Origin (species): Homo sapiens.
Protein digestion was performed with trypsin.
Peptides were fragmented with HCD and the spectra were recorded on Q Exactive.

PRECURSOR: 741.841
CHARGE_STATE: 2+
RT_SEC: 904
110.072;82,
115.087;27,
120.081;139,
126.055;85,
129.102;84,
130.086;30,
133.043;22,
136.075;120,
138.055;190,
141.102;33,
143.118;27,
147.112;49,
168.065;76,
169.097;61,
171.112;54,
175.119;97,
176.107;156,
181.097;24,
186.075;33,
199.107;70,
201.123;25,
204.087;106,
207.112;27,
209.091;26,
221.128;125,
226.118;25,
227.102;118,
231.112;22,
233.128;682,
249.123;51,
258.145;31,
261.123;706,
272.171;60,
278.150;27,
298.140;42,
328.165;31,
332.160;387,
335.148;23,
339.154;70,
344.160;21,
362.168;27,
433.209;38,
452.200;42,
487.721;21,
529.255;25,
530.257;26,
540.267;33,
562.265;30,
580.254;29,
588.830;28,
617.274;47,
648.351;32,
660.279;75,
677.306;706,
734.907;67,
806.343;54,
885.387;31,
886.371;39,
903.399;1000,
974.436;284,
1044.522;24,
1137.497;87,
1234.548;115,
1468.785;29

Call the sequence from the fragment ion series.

The precursor at m/z 741.841, charge 2+, has a neutral mass of 1481.667 Da.

The y-ion series, read from the C-terminus, with a start of 19.018 (water plus a proton):
y1 175.119: +156.101 = R
y2 335.148: +160.029 = C(+57.02)
y? 580.254: +245.106 = residues left unassigned
y? 677.306: +97.052 = P
y? 806.343: +129.037 = E
y? 903.399: +97.056 = P
y? 974.436: +71.037 = A
y? 1137.497: +163.061 = Y
y? 1234.548: +97.051 = P
Going from the last y ion to the whole peptide (MH+): 248.13 = a gap that could be F + T

Together the steps give <gap 248.13>PYAPEP<gap 245.106>C[Carbamidomethyl]R, with each open stretch written as its mass.

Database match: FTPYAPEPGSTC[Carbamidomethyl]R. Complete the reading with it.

248.13 = FT (calculated 248.116)
245.106 = GST (calculated 245.101)
The peptide's calculated mass is 1481.661 Da.

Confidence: 0.99
What each peak is:
immonium F: 120.081
immonium C(cam): 133.043
immonium Y: 136.075
AP-28 internal: 141.102
AP internal: 169.097
TP-28 internal: 171.112
y1: 175.119
TP-18 internal: 181.097
TP internal: 199.107
PE-18 internal: 209.091
a2: 221.128
PE internal: 227.102
b2-18: 231.112
PY-28 internal: 233.128
b2: 249.123
PY internal: 261.123
APE internal: 298.140
b3-18: 328.165
PYA internal: 332.160
y2: 335.148
y6^2+: 339.154
TPY-18 internal: 344.160
TPY internal: 362.168
TPYA internal: 433.209
y8^2+: 452.200
y9^2+: 487.721
b5-18: 562.265
y5: 580.254
y6-17: 660.279
y6: 677.306
y7: 806.343
y8-18: 885.387
y8-17: 886.371
y8: 903.399
y9: 974.436
y10: 1137.497
y11: 1234.548